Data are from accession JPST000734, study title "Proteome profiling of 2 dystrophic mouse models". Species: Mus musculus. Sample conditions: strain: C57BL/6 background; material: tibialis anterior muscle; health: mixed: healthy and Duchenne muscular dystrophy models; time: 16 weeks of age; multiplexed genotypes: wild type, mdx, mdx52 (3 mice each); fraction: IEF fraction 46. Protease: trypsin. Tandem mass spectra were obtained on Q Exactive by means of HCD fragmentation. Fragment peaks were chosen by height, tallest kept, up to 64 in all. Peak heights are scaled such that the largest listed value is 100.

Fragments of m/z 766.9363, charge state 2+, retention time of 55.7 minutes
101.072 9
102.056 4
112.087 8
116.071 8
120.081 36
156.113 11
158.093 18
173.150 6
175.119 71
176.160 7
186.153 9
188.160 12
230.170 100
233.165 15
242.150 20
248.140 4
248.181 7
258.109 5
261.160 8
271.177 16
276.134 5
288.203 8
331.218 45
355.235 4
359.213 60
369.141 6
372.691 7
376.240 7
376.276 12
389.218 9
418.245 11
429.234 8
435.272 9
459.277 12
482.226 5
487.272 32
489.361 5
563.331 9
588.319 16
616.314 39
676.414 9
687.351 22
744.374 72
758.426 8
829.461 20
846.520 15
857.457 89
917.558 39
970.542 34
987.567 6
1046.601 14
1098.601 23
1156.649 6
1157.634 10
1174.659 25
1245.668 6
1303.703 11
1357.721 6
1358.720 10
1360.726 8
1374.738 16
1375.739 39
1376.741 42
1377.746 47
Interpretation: [+229.1629]-EQEAGLLQFLR - 99%
Calculated mass: 1531.8561 Da; Precursor mass error: +1.2 ppm; Share of listed intensity explained: 77%; Protein: Hsp70-binding protein 1 (Hspbp1, Q99P31); Species: Mus musculus
Ions assigned: 175.119 [y1] | 288.203 [y2] | 435.272 [y3] | 563.331 [y4] | 676.414 [y5] | 846.520 [y7] | 917.558 [y8] | 459.277 [y8(2+)] | 1046.601 [y9] | 1174.659 [y10] | 359.213 [b1] | 487.272 [b2] | 616.314 [b3] | 687.351 [b4] | 744.374 [b5] | 857.457 [b6] | 970.542 [b7] | 1098.601 [b8] | 1245.668 [b9] | 158.093 [y1-NH3] | 271.177 [y2-NH3] | 418.245 [y3-NH3] | 1156.649 [y10-H2O] | 1157.634 [y10-NH3] | 331.218 [a1] | 588.319 [a3] | 829.461 [a6] | 758.426 [p-NH3(2+)] | 233.165 [FL-CO internal] | 242.150 [LQ internal] | 248.140 [QF-CO internal] | 258.109 [QE internal] | 261.160 [FL internal] | 276.134 [QF internal] | 355.235 [LLQ internal] | 389.218 [LQF internal] | 101.072 [imm Q] | 102.056 [imm E] | 112.087 [imm R-NH3] | 120.081 [imm F] | 230.170 [intact tag]